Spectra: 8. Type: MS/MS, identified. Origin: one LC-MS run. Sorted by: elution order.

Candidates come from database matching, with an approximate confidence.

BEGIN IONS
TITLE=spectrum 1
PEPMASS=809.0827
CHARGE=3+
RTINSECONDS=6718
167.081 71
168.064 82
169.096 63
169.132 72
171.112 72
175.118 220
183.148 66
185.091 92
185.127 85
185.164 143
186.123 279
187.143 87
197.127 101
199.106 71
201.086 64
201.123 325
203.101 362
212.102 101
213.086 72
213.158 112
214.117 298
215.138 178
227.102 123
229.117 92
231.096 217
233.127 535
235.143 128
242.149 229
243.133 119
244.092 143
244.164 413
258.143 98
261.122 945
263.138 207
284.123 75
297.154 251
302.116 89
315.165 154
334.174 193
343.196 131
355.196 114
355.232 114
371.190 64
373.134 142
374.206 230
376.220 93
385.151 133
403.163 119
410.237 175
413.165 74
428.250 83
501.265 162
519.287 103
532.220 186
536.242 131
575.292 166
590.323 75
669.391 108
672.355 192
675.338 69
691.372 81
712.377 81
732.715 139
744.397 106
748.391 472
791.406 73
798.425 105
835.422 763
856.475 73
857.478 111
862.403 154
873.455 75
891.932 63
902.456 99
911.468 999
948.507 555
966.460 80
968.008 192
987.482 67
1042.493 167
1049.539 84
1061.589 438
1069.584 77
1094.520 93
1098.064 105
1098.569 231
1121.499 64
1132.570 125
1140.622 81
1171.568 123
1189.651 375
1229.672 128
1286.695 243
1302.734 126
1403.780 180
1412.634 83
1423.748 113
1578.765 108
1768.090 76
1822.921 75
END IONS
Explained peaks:
- 244.16: y2 +PK
- 856.48: y7
- 1229.67: y10 +PYI
- 1286.70: y11 +G
- 1423.75: y12 +H
- 712.38: y12^2+
- 798.43: y14^2+ +TA
- 911.47: y16^2+ +PE
- 968.01: y17^2+ +I
- 1049.54: y18^2+ +Y
- 1098.06: y19^2+ +P
- 231.10: b2 +TE
- 355.20: y3-H2O
- 902.46: y16-H2O^2+
- 213.09: b2-H2O
- 203.10: a2
- 1098.57: y19^2+ isotope
Possible sequences:
1. TEPYIPETAHGPYIQIIEEPK (0.99)
Theoretical neutral mass: 2424.2213 Da
Mass error: +2.1 ppm
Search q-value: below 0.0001

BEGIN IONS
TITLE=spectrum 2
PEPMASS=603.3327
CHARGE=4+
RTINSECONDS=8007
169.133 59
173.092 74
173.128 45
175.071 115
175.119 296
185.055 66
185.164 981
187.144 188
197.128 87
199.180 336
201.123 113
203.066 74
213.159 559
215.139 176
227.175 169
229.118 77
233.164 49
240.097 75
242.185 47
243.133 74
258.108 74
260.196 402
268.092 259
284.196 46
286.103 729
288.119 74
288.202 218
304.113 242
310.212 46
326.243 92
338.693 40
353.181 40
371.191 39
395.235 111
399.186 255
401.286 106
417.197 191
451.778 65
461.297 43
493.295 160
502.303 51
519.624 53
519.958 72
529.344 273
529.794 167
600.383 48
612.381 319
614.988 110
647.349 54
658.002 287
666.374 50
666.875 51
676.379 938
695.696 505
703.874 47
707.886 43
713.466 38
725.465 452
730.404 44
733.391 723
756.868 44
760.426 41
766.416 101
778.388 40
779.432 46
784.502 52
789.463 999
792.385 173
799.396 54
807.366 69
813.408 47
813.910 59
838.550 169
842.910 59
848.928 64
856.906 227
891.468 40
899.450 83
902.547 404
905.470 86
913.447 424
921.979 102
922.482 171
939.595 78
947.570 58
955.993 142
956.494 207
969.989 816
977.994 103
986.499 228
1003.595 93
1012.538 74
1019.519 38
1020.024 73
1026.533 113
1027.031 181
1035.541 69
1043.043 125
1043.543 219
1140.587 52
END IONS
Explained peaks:
- 260.20: y2 +LK
- 529.79: y9^2+
- 707.89: y12^2+ +RAE
- 921.98: y16^2+
- 614.99: y16^3+
- 986.50: y17^2+ +E
- 658.00: y17^3+
- 1043.04: y18^2+ +L
- 695.70: y18^3+
- 733.39: y19^3+ +I
- 766.42: y20^3+ +V
- 213.16: b2 +LV
- 326.24: b3 +I
- 242.19: y2-H2O
- 977.99: y17-NH3^2+
- 185.16: a2
- 922.48: y16^2+ isotope
- 1043.54: y18^2+ isotope
Possible sequences:
1. LVILEGELERAEERAEIAELK (0.90)
Theoretical neutral mass: 2409.3115 Da
Mass error: -4.1 ppm
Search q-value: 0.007

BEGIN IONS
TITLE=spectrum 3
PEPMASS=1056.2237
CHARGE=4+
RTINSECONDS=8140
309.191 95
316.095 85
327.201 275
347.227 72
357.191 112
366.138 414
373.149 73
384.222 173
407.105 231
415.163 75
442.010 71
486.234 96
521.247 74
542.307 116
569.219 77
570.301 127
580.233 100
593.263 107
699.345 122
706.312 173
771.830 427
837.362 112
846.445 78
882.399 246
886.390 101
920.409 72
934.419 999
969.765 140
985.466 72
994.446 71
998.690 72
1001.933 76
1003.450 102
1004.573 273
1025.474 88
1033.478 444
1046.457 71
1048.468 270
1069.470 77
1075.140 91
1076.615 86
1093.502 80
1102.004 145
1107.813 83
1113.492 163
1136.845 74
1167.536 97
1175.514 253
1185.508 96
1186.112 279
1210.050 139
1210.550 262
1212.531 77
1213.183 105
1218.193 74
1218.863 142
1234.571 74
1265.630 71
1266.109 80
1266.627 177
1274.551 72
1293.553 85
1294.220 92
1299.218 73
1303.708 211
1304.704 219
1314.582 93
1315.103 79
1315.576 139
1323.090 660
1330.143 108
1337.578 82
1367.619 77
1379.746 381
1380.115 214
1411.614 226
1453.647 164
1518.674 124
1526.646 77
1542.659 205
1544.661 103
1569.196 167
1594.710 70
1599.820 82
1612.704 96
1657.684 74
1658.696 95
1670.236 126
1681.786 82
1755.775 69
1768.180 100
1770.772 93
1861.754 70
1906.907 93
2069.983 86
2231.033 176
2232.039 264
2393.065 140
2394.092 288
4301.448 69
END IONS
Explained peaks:
- 521.25: y5
- 837.36: y8 +GQM
- 934.42: y9 +P
- 1048.47: y10 +N
- 1185.51: y11 +H
- 593.26: y11^2+
- 1411.61: y13 +PE
- 706.31: y13^2+
- 1542.66: y14 +M
- 771.83: y14^2+
- 1657.68: y15 +D
- 1770.77: y16 +I
- 1033.48: y19^2+ +PVV
- 1102.00: y20^2+ +H
- 1210.05: y22^2+ +SE
- 1274.55: y23^2+ +E
- 1323.09: y24^2+ +P
- 882.40: y24^3+
- 1380.12: y25^2+ +N
- 920.41: y25^3+
- 1453.65: y26^2+ +F
- 1075.14: y29^3+ +STE
- 1136.85: y31^3+ +AN
- 1218.19: y33^3+ +ED
- 1299.22: y35^3+ +GW
- 327.20: b3 +NVL
- 384.22: b4 +G
- 570.30: b5 +W
- 699.35: b6 +E
- 1093.50: y20-NH3^2+
- 309.19: b3-H2O
- 1069.47: b10-NH3
- 542.31: a5
- 357.19: int(LGW)
- 373.15: int(GWE)
- 486.23: int(LGWE)
- 580.23: int(PESEH)
- 1210.55: y22^2+ isotope
- 1658.70: y15 isotope
Possible sequences:
1. NVLGWEDANSTEFNPESEHPVVIDMPEHNPGQMGGTMR (0.99)
Theoretical neutral mass: 4220.8626 Da
Mass error: +0.7 ppm
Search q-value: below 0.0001

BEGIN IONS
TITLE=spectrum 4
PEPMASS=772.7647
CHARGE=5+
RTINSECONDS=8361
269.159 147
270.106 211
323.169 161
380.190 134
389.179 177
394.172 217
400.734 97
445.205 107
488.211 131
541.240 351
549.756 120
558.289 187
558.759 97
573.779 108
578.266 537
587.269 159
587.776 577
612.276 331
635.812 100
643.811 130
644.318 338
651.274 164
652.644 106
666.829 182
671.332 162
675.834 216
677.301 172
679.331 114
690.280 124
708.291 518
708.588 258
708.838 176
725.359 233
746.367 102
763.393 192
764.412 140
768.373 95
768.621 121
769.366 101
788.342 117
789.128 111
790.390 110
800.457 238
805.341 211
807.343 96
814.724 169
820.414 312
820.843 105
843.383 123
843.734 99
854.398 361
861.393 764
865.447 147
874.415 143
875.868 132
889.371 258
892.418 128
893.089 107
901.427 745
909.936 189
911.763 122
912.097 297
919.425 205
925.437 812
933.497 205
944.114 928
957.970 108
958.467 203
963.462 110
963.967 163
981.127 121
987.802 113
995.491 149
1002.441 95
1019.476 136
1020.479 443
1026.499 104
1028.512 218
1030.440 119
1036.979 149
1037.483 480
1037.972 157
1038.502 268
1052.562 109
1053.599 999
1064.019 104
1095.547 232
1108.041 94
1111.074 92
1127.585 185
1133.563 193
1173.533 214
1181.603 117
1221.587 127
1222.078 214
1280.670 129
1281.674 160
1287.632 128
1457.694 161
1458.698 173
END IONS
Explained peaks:
- 800.46: y7
- 400.73: y7^2+
- 1053.60: y10 +PGV
- 995.49: y18^2+
- 1064.02: y19^2+ +H
- 1221.59: y22^2+ +PMS
- 814.72: y22^3+
- 843.73: y23^3+ +S
- 911.76: y25^3+ +GF
- 944.11: y26^3+ +P
- 270.11: b3 +GPD
- 488.21: b5 +FA
- 651.27: b6 +Y
- 708.29: b7 +G
- 805.34: b8 +P
- 957.97: y17-H2O^2+
- 958.47: y17-NH3^2+
- 690.28: b7-H2O
- 323.17: int(PPQ)
- 380.19: int(GPPQ)
- 389.18: int(AYGP)
- 912.10: y25^3+ isotope
- 1222.08: y22^2+ isotope
Possible sequences:
1. GPDFAYGPPQPGFSPMSHGGYQEQHHPGVPQSLISR (0.90)
Theoretical neutral mass: 3858.7961 Da
Mass error: -2.3 ppm
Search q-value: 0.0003

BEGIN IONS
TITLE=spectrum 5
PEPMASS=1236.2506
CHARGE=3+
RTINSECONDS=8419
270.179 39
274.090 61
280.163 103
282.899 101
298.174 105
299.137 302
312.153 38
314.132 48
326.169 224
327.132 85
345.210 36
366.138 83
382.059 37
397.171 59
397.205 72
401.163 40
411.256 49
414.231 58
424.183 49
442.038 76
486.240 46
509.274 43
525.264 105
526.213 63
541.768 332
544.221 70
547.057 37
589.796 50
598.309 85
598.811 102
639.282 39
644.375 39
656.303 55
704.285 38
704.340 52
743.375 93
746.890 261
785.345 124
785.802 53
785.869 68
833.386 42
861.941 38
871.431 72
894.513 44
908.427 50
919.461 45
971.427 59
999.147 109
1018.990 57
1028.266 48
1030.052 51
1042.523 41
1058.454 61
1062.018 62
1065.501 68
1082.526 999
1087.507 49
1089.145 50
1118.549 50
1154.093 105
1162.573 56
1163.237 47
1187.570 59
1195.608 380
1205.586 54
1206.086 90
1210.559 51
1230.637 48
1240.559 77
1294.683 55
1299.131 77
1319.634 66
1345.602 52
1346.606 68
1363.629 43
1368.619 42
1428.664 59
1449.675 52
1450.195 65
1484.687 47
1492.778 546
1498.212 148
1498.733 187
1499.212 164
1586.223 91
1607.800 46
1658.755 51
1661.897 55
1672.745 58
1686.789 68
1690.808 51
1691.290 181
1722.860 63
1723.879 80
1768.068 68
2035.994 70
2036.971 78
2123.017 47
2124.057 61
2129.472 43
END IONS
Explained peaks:
- 486.24: y4
- 743.38: y7 +GSL
- 871.43: y8 +Q
- 1082.53: y10 +PN
- 541.77: y10^2+
- 1195.61: y11 +L
- 598.31: y11^2+
- 1294.68: y12 +V
- 1492.78: y14 +PT
- 746.89: y14^2+
- 1722.86: y16 +TE
- 861.94: y16^2+
- 919.46: y17^2+ +D
- 2035.99: y19 +PT
- 2123.02: y20 +S
- 1062.02: y20^2+
- 1118.55: y21^2+ +L
- 1205.59: y23^2+ +SS
- 1428.66: y26^2+ +MEW
- 1690.81: y31^2+
- 327.13: b2 +YY
- 424.18: b3 +P
- 1065.50: y10-NH3
- 589.80: y11-NH3^2+
- 833.39: b7-H2O
- 299.14: a2
- 280.16: int(LSP-H2O)
- 298.17: int(LSP)
- 314.13: int(PTD)
- 326.17: int(PLD)
- 397.21: int(PLDA)
- 401.16: int(SPTD)
- 411.26: int(PTVL)
- 525.26: int(PLDAQ)
- 544.22: int(PTDTE)
- 656.30: int(PLDAQM)
- 598.81: y11^2+ isotope
- 1206.09: y23^2+ isotope
Possible sequences:
1. YYPLDAQMEWSSLSPTDTEPTVLPNQGSLSSHR (0.99)
Theoretical neutral mass: 3705.7257 Da
Mass error: +1.1 ppm
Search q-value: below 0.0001

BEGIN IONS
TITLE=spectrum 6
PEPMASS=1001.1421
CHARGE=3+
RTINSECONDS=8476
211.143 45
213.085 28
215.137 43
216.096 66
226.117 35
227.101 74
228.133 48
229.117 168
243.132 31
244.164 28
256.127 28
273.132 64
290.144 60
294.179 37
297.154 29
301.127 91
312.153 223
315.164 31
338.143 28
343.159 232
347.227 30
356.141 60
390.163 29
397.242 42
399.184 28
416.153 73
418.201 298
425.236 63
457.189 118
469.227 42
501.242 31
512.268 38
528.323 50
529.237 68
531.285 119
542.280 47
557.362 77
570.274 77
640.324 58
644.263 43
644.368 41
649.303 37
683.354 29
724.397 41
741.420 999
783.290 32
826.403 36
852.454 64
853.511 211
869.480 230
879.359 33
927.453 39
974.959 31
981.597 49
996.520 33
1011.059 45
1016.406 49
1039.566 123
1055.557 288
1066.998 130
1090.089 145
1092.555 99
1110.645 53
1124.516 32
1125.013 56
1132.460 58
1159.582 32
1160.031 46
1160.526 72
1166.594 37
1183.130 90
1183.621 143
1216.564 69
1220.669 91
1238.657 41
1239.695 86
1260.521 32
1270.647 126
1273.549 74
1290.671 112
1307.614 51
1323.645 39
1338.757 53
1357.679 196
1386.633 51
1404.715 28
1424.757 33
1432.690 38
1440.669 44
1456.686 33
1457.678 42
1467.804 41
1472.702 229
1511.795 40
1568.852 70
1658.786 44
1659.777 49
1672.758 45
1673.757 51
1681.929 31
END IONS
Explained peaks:
- 649.30: y5
- 879.36: y7 +DD
- 1016.41: y8 +H
- 1273.55: y11 +GSL
- 1386.63: y12 +L
- 1457.68: y13 +A
- 1672.76: y15 +SQ
- 974.96: y17^2+ +YL
- 1067.00: y19^2+ +PS
- 1124.52: y20^2+ +D
- 1160.03: y21^2+ +A
- 457.19: b4
- 570.27: b5 +I
- 683.35: b6 +I
- 1216.56: b11
- 542.28: a5
- 1125.01: y20^2+ isotope
- 1160.53: y21^2+ isotope
- 1673.76: y15 isotope
Possible sequences:
1. TPEEIIADPSYLSQALGSLHDDC(cam)QSVR (0.90)
Theoretical neutral mass: 3000.4135 Da
Mass error: -3.0 ppm
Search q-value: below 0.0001

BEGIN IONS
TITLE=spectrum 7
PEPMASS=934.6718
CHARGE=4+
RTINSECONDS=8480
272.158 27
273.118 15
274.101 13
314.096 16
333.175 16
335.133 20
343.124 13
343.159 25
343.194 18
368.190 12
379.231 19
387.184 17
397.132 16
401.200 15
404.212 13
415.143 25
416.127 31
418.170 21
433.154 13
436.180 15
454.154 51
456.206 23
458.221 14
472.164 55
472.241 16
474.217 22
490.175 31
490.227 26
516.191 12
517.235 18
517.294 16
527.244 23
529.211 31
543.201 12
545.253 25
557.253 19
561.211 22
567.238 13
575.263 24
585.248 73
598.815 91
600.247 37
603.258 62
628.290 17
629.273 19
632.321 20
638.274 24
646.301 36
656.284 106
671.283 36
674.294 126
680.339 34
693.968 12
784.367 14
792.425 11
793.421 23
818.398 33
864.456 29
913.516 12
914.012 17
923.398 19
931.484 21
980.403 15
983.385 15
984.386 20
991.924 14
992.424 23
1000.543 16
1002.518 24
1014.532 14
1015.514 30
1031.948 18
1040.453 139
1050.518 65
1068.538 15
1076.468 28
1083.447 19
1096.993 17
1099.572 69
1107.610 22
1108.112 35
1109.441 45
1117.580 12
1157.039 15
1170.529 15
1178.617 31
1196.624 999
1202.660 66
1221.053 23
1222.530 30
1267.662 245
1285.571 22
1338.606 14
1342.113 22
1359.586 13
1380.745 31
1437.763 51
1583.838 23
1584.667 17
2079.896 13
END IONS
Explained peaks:
- 980.40: y7
- 1109.44: y8 +E
- 1222.53: y9 +I
- 1359.59: y10 +H
- 923.40: y15^2+
- 991.92: y16^2+ +H
- 2079.90: y17 +P
- 1040.45: y17^2+
- 693.97: y17^3+
- 1096.99: y18^2+ +I
- 1170.53: y19^2+ +F
- 1221.05: y20^2+ +T
- 1285.57: y21^2+ +E
- 1342.11: y22^2+ +L
- 335.13: b3 +YGN
- 436.18: b4 +T
- 603.26: y9-NH3^2+
- 671.28: y10-H2O^2+
- 1031.95: y17-NH3^2+
- 418.17: b4-H2O
- 517.24: b5-H2O
- 992.42: y16^2+ isotope
Possible sequences:
1. YGNTVDMNSALETFIPHSSSPQHIEEC(cam)C(cam)GWLR (0.90)
Theoretical neutral mass: 3734.6552 Da
Mass error: +0.8 ppm
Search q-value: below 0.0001

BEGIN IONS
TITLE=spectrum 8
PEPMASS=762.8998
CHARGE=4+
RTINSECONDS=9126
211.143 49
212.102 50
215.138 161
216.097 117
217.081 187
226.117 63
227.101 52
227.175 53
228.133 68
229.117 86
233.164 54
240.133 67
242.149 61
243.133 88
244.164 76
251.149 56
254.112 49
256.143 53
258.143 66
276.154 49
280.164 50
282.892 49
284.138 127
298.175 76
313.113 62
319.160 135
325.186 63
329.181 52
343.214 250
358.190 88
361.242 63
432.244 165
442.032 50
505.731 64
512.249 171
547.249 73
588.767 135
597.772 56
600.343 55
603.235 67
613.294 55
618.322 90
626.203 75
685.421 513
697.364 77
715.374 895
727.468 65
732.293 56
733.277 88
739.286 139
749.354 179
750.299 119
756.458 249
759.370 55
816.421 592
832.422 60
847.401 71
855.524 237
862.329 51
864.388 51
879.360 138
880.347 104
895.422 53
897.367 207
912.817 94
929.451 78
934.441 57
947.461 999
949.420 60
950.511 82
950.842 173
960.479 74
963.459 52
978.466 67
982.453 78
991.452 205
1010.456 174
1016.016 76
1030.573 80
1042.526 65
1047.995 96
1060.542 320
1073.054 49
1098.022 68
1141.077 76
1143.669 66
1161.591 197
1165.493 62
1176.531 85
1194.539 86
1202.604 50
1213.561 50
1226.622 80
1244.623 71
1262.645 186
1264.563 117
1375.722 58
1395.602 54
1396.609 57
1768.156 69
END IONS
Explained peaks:
- 361.24: y3 +TLK
- 685.42: y7
- 343.21: y7^2+
- 756.46: y8 +A
- 855.52: y9 +V
- 626.20: b5
- 739.29: b6 +L
- 949.42: b8 +PL
- 1165.49: b10 +SE
- 1264.56: b11 +V
- 1395.60: b12 +M
- 991.45: b17^2+
- 1048.00: b18^2+ +L
- 982.45: b17-H2O^2+
- 1396.61: b12 isotope
Possible sequences:
1. EEDHDLPLSEVMTKLEDLVVAPAGVTLK (0.90)
Theoretical neutral mass: 3047.5737 Da
Mass error: -1.2 ppm
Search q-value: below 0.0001

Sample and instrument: Biological source: Sparus aurata. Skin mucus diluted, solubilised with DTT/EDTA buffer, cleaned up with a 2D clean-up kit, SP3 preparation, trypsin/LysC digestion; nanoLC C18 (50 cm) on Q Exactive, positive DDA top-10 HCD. Sample details: material: skin mucus; treatment: hypoxia. The protein sample was treated with trypsin for digestion. The instrument used was Q Exactive.